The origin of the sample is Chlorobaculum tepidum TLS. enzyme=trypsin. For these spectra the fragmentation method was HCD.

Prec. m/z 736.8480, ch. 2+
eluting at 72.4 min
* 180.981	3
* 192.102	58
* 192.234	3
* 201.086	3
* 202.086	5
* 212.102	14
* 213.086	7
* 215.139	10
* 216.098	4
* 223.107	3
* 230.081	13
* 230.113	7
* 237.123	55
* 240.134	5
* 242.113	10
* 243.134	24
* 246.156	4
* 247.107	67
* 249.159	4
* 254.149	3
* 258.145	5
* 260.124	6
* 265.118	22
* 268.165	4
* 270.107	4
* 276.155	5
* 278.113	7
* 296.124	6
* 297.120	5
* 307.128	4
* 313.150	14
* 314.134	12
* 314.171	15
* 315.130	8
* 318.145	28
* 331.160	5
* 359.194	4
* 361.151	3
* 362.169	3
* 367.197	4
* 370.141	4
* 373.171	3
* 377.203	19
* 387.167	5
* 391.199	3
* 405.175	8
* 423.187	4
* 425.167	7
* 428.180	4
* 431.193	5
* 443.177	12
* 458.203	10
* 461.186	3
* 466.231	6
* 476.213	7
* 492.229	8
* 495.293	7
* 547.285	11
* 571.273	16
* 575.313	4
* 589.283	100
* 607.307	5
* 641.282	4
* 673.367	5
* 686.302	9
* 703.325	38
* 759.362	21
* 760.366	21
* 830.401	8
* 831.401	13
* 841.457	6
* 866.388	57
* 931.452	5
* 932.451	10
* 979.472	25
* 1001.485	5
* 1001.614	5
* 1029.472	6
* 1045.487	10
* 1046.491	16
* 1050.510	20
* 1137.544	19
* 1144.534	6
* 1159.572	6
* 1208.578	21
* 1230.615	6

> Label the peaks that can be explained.
int(NP): 212.102
int(PD): 213.086
int(ASA): 230.113
a2+: 237.123
int(TAS-H2O): 242.113
b2-H2O+: 247.107
y2-H2O+: 258.145
int(TAS): 260.124
b2+: 265.118
y2+: 276.155
int(YN): 278.113
int(PDT-H2O): 296.124
int(PDT): 314.134
b3-H2O+: 318.145
int(TASA): 331.160
y3-H2O+: 359.194
y3+: 377.203
int(IYN): 391.199
b4-H2O+: 405.175
b4+: 423.187
int(NPDT): 428.180
int(PDTE): 443.177
b5-H2O+: 476.213
y4+: 492.229
y5-H2O+: 571.273
y5+: 589.283
b6+: 607.307
y6-NH3+: 686.302
y6+: 703.325
y7+: 866.388
y8+: 979.472
y9+: 1050.510
y10+: 1137.544
y11+: 1208.578

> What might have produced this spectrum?
* YTASAIYNPDTEK (near certain)
Probable second peptide in the scan: IEALNTAPDATEAR, charge 2, m/z 736.37; its peaks: b2+ 243.134, y2+ 246.156, b3+ 314.171, y5+ 547.285, y7+ 759.362, y8+ 830.401, y9+ 931.452, y10+ 1045.487